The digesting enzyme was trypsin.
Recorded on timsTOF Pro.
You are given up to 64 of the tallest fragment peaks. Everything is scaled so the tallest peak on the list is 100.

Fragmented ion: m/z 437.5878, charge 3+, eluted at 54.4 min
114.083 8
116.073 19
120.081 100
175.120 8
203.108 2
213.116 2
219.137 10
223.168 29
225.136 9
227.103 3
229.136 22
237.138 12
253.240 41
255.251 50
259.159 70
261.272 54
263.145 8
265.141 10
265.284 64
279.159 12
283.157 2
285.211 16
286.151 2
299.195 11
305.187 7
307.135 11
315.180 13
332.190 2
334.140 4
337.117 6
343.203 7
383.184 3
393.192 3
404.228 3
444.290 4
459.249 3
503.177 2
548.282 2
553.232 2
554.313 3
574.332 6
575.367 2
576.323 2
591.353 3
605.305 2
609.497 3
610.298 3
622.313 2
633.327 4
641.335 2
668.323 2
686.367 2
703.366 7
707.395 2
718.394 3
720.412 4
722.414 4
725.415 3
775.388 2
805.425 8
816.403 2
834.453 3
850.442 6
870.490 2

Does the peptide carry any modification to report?
Yes, a TMTpro tag on the N-terminus.

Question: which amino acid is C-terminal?
R, arginine.

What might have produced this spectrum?
[TMTpro]-RFEGLTQR
Assignment confidence: 0.99

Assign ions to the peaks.
y(1)	175.120
y(3)	404.228
y(4)^2	259.159
y(5)	574.332
y(6)	703.366
y(7)	850.442
y(2)-NH3	286.151
y(5)-NH3^2	279.159
b(2)-NH3	591.353
b(3)-NH3	720.412
internal FEG	334.140
Imm-F	120.081